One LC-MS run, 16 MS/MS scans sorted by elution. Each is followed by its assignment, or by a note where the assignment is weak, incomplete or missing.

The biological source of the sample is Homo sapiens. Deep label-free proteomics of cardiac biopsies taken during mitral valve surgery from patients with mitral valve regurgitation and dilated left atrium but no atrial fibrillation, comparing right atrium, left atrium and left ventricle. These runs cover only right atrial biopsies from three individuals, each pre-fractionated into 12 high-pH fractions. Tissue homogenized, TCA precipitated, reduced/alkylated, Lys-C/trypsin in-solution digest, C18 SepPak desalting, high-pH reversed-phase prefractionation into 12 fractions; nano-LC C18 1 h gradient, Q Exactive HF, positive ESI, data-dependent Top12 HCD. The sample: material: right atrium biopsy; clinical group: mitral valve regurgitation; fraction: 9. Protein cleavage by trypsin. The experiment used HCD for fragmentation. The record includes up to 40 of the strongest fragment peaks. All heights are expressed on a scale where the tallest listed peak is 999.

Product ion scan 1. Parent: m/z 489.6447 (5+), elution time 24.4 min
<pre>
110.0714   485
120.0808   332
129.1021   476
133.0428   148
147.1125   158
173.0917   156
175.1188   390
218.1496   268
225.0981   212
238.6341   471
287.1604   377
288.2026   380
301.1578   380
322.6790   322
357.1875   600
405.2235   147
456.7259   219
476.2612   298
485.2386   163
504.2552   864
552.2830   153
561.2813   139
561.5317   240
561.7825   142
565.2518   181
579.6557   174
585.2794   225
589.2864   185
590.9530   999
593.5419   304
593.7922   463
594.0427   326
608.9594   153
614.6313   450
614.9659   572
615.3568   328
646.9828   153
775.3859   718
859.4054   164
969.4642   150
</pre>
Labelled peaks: 175.1188 = y1; 288.2026 = y2; 615.3568 = y5; 775.3859 = y6; 456.7259 = y7^2; 969.4642 = y8; 485.2386 = y8^2; 565.2518 = y9^2; 590.9530 = y15^3; 614.6313 = y16^3; 646.9828 = y17^3; 357.1875 = b3; 504.2552 = b4; 301.1578 = b5^2; 552.2830 = b10^2; 173.0917 = a2; 476.2612 = a4; 110.0714 = imm(H); 120.0808 = imm(F); 133.0428 = imm(C(cam)); 614.9659 = y16^3+i
Leading candidate: AERFPASSRTPLC(+57.02)GHC(+57.02)NNVIR picked at isotope +2 0.99

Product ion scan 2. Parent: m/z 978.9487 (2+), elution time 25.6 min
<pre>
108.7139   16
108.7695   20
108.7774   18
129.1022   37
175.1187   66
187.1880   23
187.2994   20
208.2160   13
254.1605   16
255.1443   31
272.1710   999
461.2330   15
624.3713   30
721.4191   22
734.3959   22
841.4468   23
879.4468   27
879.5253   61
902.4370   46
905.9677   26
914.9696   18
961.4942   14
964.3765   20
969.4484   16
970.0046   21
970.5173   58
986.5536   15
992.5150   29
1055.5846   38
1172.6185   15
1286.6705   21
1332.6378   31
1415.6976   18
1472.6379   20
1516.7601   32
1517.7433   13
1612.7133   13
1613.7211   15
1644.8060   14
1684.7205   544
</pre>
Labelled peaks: 175.1187 = y1; 272.1710 = y2; 992.5150 = y9; 964.3765 = b7; 1472.6379 = b12; 1684.7205 = b14; 254.1605 = y2-H2O; 255.1443 = y2-NH3; 969.4484 = parent-H2O^2
Leading candidate: IREMC(+57.02)NC(+57.02)PPLSNPDPR picked at isotope +1 0.85

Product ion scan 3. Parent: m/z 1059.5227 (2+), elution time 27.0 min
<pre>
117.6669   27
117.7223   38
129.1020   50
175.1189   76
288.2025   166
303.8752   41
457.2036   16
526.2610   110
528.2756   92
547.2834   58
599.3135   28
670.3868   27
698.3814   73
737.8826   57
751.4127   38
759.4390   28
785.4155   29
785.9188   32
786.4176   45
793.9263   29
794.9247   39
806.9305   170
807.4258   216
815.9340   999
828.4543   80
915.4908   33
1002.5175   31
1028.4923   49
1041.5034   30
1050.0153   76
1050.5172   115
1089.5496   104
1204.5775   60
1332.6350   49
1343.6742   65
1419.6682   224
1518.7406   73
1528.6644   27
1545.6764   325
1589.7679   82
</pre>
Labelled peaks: 175.1189 = y1; 547.2834 = y5; 828.4543 = y8; 915.4908 = y9; 1002.5175 = y10; 1089.5496 = y11; 1204.5775 = y12; 1332.6350 = y13; 1419.6682 = y14; 1518.7406 = y15; 1589.7679 = y16; 528.2756 = b5; 599.3135 = b6; 698.3814 = b7; 785.4155 = b8; 1028.4923 = b10; 670.3868 = a7; 1050.0153 = parent-H2O^2; 1050.5172 = parent-NH3^2; 786.4176 = b8+i
Leading candidate: KLGNDAVSQDSSSPALSGVER picked at isotope +1 0.90

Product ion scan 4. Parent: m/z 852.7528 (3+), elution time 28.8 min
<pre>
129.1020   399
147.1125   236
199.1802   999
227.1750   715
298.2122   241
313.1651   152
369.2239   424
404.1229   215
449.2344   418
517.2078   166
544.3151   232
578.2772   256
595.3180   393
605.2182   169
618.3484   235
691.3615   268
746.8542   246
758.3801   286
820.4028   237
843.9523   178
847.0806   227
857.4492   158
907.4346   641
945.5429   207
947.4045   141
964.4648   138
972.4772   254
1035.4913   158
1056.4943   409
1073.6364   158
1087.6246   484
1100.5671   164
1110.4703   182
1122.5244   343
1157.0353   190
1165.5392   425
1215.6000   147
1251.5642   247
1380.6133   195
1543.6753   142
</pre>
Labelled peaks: 147.1125 = y1; 449.2344 = y4; 578.2772 = y5; 691.3615 = y6; 820.4028 = y7; 907.4346 = y8; 1035.4913 = y9; 1122.5244 = y10; 1251.5642 = y11; 1380.6133 = y12; 1543.6753 = y13; 964.4648 = y16^2; 1165.5392 = y19^2; 227.1750 = b2; 298.2122 = b3; 129.1020 = y1-H2O; 1056.4943 = y17-H2O^2; 1157.0353 = y19-NH3^2; 199.1802 = a2; 847.0806 = parent-NH3^3
Leading candidate: ILAEW(+15.99)KQKYEESQSELESSQK 0.70

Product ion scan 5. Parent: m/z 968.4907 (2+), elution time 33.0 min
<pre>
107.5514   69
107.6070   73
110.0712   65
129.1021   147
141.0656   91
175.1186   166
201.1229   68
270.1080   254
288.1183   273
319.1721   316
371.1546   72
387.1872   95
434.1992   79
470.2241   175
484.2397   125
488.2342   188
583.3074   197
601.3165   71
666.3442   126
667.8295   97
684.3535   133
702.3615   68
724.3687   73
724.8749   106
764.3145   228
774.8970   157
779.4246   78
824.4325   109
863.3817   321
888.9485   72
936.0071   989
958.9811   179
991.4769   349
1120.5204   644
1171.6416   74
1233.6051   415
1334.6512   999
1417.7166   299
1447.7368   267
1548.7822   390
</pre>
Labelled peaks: 175.1186 = y1; 319.1721 = y3; 434.1992 = y4; 764.3145 = y7; 863.3817 = y8; 991.4769 = y9; 1120.5204 = y10; 1233.6051 = y11; 1334.6512 = y12; 667.8295 = y12^2; 1447.7368 = y13; 724.3687 = y13^2; 1548.7822 = y14; 774.8970 = y14^2; 824.4325 = y15^2; 888.9485 = y16^2; 288.1183 = b3; 387.1872 = b4; 488.2342 = b5; 601.3165 = b6; 702.3615 = b7; 141.0656 = b2-H2O; 270.1080 = b3-H2O; 470.2241 = b5-H2O; 583.3074 = b6-H2O; 684.3535 = b7-H2O; 958.9811 = parent-H2O^2; 201.1229 = internal-VT; 724.8749 = y13^2+i
Leading candidate: GTEVTITIEKVNSEDSGR picked at isotope +1 0.99

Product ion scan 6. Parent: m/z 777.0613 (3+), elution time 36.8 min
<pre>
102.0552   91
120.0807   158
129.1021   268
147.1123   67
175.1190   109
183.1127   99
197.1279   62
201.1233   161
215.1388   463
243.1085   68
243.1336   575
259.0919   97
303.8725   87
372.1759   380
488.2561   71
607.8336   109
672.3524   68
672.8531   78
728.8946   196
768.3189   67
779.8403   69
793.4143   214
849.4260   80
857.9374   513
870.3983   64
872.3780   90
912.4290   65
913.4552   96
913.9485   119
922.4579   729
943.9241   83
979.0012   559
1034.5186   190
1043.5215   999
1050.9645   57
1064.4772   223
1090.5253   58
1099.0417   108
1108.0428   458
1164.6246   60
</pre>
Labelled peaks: 147.1123 = y1; 849.4260 = y8; 857.9374 = y16^2; 922.4579 = y17^2; 979.0012 = y18^2; 1043.5215 = y19^2; 1108.0428 = y20^2; 243.1336 = b2; 372.1759 = b3; 129.1021 = y1-H2O; 913.4552 = y17-H2O^2; 913.9485 = y17-NH3^2; 1034.5186 = y19-H2O^2; 1099.0417 = y20-H2O^2; 215.1388 = a2; 183.1127 = internal-VT-H2O; 201.1233 = internal-VT; 259.0919 = internal-EE; 102.0552 = imm(E)
Leading candidate: IEELERMAHEGALTGVTTDQK picked at isotope +1 0.85

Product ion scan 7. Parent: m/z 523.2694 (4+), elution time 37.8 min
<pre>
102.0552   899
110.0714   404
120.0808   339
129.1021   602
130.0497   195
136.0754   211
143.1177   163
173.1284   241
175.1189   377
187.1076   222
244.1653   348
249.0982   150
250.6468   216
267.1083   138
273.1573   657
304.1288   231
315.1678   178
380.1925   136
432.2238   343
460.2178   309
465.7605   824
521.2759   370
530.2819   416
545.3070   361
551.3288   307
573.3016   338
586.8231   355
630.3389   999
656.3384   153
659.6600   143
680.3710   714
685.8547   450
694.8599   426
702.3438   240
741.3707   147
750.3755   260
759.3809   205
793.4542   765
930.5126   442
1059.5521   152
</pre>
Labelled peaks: 175.1189 = y1; 551.3288 = y4; 680.3710 = y5; 793.4542 = y6; 930.5126 = y7; 465.7605 = y7^2; 1059.5521 = y8; 530.2819 = y8^2; 586.8231 = y9^2; 630.3389 = y10^2; 694.8599 = y11^2; 759.3809 = y12^2; 659.6600 = y16^3; 573.3016 = b5; 702.3438 = b6; 521.2759 = y8-H2O^2; 685.8547 = y11-H2O^2; 750.3755 = y12-H2O^2; 545.3070 = a5; 249.0982 = internal-EH-H2O; 267.1083 = internal-EH; 380.1925 = internal-LEH; 460.2178 = internal-KN(-17.03)AY; 102.0552 = imm(E); 110.0714 = imm(H); 120.0808 = imm(F); 136.0754 = imm(Y)
Leading candidate: LKN(-17.03)AYEESLEHLETFKR 0.70

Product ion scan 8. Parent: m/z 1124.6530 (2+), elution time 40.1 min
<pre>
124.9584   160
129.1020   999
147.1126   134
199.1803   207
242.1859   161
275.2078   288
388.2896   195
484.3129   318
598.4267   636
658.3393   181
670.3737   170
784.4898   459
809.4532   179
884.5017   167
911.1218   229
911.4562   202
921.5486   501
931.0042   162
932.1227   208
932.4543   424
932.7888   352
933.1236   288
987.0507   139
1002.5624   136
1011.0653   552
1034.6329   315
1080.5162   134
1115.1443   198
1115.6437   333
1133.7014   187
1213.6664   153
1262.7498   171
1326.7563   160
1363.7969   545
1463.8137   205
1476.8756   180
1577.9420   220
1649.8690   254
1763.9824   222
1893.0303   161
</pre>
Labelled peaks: 147.1126 = y1; 275.2078 = y2; 388.2896 = y3; 598.4267 = y5; 784.4898 = y7; 921.5486 = y8; 1034.6329 = y9; 1133.7014 = y10; 1262.7498 = y11; 1363.7969 = y12; 1476.8756 = y13; 1763.9824 = y16; 1893.0303 = y17; 1011.0653 = y18^2; 484.3129 = b4; 670.3737 = b6; 884.5017 = b8; 1213.6664 = b11; 1326.7563 = b12; 1463.8137 = b13; 1649.8690 = b15; 987.0507 = b18^2; 129.1020 = y1-H2O; 1002.5624 = y18-NH3^2; 199.1803 = a2; 1115.1443 = parent-H2O^2; 1115.6437 = parent-NH3^2; 242.1859 = internal-IK
Leading candidate: LIKEGETITEVIHGEPIIKK picked at isotope +1 0.99

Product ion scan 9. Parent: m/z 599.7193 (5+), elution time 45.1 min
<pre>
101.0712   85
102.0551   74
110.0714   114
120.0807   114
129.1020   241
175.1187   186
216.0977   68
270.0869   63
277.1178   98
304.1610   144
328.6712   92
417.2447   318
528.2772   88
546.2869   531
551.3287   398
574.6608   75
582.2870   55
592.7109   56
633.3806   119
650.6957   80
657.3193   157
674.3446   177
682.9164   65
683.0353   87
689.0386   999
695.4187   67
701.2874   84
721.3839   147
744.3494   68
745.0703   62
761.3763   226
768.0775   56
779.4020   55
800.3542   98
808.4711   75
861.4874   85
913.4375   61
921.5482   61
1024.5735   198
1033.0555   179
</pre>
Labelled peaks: 175.1187 = y1; 304.1610 = y2; 417.2447 = y3; 546.2869 = y4; 674.3446 = y5; 761.3763 = y6; 695.4187 = b6; 1024.5735 = b9; 633.3806 = b11^2; 682.9164 = b12^2; 861.4874 = b15^2; 574.6608 = b15^3; 650.6957 = b17^3; 1033.0555 = b18^2; 689.0386 = b18^3; 721.3839 = b19^3; 745.0703 = b20^3; 528.2772 = y4-H2O; 657.3193 = y5-NH3; 328.6712 = y5-H2O^2; 744.3494 = y6-NH3; 216.0977 = internal-SQ; 101.0712 = imm(Q); 102.0551 = imm(E); 110.0714 = imm(H)
Leading candidate: LNRPLTLSEKIVYGHLDDPASQEIER picked at isotope +1 0.99

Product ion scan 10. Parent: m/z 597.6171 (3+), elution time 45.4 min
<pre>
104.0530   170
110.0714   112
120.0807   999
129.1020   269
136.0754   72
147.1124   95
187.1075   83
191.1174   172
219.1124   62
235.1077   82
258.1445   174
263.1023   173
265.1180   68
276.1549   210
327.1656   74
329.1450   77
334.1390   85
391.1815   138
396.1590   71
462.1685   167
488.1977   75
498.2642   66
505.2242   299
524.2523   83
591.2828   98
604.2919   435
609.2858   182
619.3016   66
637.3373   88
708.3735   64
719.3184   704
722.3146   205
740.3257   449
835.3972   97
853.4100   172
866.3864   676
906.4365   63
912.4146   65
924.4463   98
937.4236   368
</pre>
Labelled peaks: 147.1124 = y1; 276.1549 = y2; 391.1815 = y3; 505.2242 = y4; 604.2919 = y5; 719.3184 = y6; 866.3864 = y7; 937.4236 = y8; 591.2828 = y10^2; 609.2858 = b5; 740.3257 = b6; 853.4100 = b7; 924.4463 = b8; 129.1020 = y1-H2O; 258.1445 = y2-H2O; 488.1977 = y4-NH3; 327.1656 = b3-H2O; 722.3146 = b6-H2O; 835.3972 = b7-H2O; 906.4365 = b8-H2O; 191.1174 = internal-AF-CO; 219.1124 = internal-AF; 235.1077 = internal-FD-CO; 263.1023 = internal-FD; 265.1180 = internal-TY; 329.1450 = internal-DVN; 334.1390 = internal-AFD; 396.1590 = internal-TYM; 524.2523 = internal-KTYM; 104.0530 = imm(M); 120.0807 = imm(F); 136.0754 = imm(Y)
Leading candidate: DTKTYMLAFDVNDEK picked at isotope +1 0.99

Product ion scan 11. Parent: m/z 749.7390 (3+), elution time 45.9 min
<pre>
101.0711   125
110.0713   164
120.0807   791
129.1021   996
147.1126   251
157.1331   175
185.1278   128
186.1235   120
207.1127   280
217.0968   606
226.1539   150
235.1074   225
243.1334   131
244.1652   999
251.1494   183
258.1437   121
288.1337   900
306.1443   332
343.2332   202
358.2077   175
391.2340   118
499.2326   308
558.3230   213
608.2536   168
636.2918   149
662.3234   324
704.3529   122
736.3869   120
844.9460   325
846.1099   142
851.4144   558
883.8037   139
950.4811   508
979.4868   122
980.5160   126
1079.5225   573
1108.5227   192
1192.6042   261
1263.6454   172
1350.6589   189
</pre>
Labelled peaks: 147.1126 = y1; 704.3529 = y6; 851.4144 = y7; 979.4868 = y8; 1108.5227 = y9; 1350.6589 = y11; 844.9460 = y14^2; 980.5160 = y17^2; 358.2077 = b4; 558.3230 = b6; 129.1021 = y1-H2O; 258.1437 = y2-NH3; 101.0711 = imm(Q); 120.0807 = imm(F)
Leading candidate: TGKASIPLKELEQFNSDIQK picked at isotope +1 0.90

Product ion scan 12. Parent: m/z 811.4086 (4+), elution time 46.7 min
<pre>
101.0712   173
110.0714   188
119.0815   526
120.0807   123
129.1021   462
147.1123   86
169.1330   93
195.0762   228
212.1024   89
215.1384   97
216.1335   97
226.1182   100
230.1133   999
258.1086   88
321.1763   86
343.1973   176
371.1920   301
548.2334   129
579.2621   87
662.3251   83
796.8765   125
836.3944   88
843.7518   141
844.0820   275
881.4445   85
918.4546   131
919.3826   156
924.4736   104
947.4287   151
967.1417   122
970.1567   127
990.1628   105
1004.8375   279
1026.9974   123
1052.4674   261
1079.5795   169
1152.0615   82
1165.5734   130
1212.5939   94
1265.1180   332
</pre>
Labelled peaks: 147.1123 = y1; 371.1920 = y6^2; 990.1628 = y25^3; 129.1021 = y1-H2O; 101.0712 = imm(Q); 110.0714 = imm(H)
Leading candidate: LC(+57.02)GENDRLNHTYSQLLKETEVLQTDHK picked at isotope +1 0.35; or SLLPGDDFIPEPQM(+15.99)AIHISSGNTMNITISK 0.10
Different peptides fit this precursor.

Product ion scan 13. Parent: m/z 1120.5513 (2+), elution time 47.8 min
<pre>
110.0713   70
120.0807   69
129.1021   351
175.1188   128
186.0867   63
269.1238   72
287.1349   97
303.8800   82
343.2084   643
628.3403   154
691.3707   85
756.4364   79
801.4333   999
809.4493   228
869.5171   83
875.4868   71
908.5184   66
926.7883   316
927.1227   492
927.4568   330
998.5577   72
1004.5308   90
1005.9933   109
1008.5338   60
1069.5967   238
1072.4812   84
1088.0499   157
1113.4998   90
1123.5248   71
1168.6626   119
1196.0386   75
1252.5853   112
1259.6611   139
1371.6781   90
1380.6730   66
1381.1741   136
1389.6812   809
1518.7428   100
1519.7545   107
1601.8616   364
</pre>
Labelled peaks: 175.1188 = y1; 691.3707 = y7; 875.4868 = y9; 1004.5308 = y10
Leading candidate: VEKDTM(+15.99)SDQALEALSASLGTR picked at isotope +2 0.55

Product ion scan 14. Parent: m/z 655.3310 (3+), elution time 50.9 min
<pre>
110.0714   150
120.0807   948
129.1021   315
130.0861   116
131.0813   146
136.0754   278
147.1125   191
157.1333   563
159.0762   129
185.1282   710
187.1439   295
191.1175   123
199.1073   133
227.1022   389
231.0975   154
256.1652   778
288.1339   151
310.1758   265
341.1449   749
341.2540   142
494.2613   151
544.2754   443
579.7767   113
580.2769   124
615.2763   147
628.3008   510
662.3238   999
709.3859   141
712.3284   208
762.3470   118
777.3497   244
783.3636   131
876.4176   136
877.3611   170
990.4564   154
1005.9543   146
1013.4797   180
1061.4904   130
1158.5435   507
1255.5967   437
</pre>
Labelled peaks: 147.1125 = y1; 310.1758 = y2; 544.2754 = y4; 762.3470 = y5; 990.4564 = y7; 1061.4904 = y8; 1158.5435 = y9; 579.7767 = y9^2; 1255.5967 = y10; 628.3008 = y10^2; 185.1282 = b2; 256.1652 = b3; 709.3859 = b7; 129.1021 = y1-H2O; 130.0861 = y1-NH3; 157.1333 = a2; 199.1073 = internal-PE-CO; 227.1022 = internal-PE; 341.1449 = internal-PEN; 494.2613 = internal-PPAID; 615.2763 = internal-PAIDW(+31.99); 712.3284 = internal-PPAIDW(+31.99); 136.0754 = imm(Y); 580.2769 = y9^2+i
Leading candidate: LAALPENPPAIDW(+31.99)AYYK 0.90

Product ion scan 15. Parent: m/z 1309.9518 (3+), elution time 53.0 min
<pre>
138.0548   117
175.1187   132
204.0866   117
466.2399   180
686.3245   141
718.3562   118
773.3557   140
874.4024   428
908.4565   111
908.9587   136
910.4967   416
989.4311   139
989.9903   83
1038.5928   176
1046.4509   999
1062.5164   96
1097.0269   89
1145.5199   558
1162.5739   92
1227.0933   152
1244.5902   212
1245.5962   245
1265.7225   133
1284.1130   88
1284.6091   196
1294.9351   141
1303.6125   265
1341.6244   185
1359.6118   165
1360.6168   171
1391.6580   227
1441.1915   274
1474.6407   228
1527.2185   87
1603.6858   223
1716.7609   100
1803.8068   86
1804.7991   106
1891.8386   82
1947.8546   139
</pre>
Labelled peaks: 175.1187 = y1; 466.2399 = y3; 686.3245 = y5; 773.3557 = y6; 874.4024 = y7; 989.4311 = y8; 1046.4509 = y9; 1145.5199 = y10; 1244.5902 = y11; 1359.6118 = y12; 1474.6407 = y13; 1603.6858 = y14; 1716.7609 = y15; 1803.8068 = y16; 1947.8546 = y18; 910.4967 = b8; 1038.5928 = b9; 1265.7225 = b11; 908.4565 = b15^2; 989.9903 = b16^2; 1284.1130 = b22^2; 1341.6244 = b23^2; 1097.0269 = b19-NH3^2; 1303.6125 = parent-NH3^3; 908.9587 = b15^2+i; 1245.5962 = y11+i; 1284.6091 = b22^2+i; 1360.6168 = y12+i; 1804.7991 = y16+i
Leading candidate: TPEELRAIKQVYEEEYGSSLEDDVVGDTSGYYQR picked at isotope +2 0.99

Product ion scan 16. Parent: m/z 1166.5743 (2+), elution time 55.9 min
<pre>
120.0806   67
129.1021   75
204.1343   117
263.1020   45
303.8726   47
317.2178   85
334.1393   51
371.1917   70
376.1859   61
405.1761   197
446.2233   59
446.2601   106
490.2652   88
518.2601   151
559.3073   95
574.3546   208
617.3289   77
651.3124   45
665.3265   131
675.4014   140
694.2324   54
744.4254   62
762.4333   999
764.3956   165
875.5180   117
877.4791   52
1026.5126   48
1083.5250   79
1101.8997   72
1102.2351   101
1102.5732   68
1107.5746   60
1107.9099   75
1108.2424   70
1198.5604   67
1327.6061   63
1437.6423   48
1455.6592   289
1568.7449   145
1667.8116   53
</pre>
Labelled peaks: 204.1343 = y2; 317.2178 = y3; 446.2601 = y4; 574.3546 = y5; 675.4014 = y6; 762.4333 = y7; 875.5180 = y8; 1026.5126 = y9; 1083.5250 = y10; 1198.5604 = y11; 1327.6061 = y12; 1455.6592 = y14; 1568.7449 = y15; 1667.8116 = y16; 405.1761 = b4; 518.2601 = b5; 665.3265 = b6; 764.3956 = b7; 877.4791 = b8; 129.1021 = y1-H2O; 744.4254 = y7-H2O; 1437.6423 = y14-H2O; 490.2652 = a5; 263.1020 = internal-FD; 334.1393 = internal-AFD; 371.1917 = internal-LGAE; 376.1859 = internal-FDI; 446.2233 = internal-STKE; 120.0806 = imm(F)
Leading candidate: AAFDIFVLGAEDGC(+47.98)ISTKELGK 0.90